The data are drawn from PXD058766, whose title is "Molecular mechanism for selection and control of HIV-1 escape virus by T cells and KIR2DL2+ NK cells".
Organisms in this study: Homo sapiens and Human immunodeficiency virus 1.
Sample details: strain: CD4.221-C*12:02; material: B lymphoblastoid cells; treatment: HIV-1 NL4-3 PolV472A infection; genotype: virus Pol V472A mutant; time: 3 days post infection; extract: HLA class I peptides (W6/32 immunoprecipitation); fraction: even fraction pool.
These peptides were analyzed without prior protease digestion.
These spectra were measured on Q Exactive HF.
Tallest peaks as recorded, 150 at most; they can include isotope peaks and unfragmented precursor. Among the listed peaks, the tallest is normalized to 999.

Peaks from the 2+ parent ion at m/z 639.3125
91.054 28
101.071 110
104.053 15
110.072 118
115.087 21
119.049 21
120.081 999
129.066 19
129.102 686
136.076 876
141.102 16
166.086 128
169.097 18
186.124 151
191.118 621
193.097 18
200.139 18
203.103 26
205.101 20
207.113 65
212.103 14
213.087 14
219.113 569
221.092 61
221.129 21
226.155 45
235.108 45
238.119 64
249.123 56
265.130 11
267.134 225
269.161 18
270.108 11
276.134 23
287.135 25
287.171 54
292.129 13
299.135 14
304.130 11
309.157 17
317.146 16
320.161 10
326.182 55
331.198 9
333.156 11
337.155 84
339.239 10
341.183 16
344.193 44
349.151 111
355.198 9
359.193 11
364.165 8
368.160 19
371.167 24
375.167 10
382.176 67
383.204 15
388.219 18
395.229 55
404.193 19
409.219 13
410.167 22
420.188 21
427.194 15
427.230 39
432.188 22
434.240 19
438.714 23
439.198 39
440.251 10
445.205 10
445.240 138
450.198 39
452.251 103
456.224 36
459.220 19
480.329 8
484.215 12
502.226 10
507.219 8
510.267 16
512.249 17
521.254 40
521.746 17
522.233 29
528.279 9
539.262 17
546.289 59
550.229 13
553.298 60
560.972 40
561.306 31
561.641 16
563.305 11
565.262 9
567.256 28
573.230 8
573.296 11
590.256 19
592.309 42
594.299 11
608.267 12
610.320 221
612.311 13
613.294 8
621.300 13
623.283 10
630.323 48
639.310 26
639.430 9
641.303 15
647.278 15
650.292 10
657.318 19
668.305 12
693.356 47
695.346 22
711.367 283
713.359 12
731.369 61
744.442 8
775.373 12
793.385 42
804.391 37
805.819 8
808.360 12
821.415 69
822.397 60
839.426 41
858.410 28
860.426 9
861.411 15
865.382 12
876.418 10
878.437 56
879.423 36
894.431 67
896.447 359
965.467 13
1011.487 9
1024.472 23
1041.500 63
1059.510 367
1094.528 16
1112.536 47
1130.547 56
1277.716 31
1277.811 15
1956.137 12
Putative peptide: FAYGQTGTGKTF
ID confidence: 99%
Next best: none close
PTMs: none; Molecular formula: C59H84N14O18; Precursor mass error: +1.3 ppm; Cleavages seen: 11 of 11; Residues whose order the peaks leave open: none
Peak labels: F immonium 120.081, Y immonium 136.076, a2 191.118, b2 219.113, y10 1059.510, y9 896.447, y7 711.367, y2 267.134, y6 610.320, int(GK) 186.124, y1 166.086, int(YGQ) 349.151, Q immonium 101.071, y4 452.251, y8-H2O 821.415, b3 382.176, int(AY-CO) 207.113, y10-H2O 1041.500, int(YG) 221.092, y5 553.298, y8-NH3 822.397, y2-H2O 249.123, y11 1130.547, y9-H2O 878.437, y3 395.229, int(TGK) 287.171, b11 1112.536, y7-H2O 693.356, int(AY) 235.108, int(GTGK) 344.193, y6-H2O 592.309, y8 839.426, y10-H2O++ 521.254, b4 439.198, int(YGQT) 450.198, y9-NH3 879.423, b5 567.256, precursor++ 639.310, int(GQT) 287.135, int(AYGQ) 420.188, y4-H2O 434.240, int(YG-CO) 193.097, int(TGK-H2O) 269.161, int(TGKT) 388.219, y10-NH3++ 521.746, a5 539.262, b11-H2O 1094.528, int(TGTG) 317.146, int(AYG) 292.129, b5-NH3 550.229, b9-H2O 865.382, b6 668.305, b8-H2O 808.360, b6-H2O 650.292, b10 1011.487, b3-H2O 364.165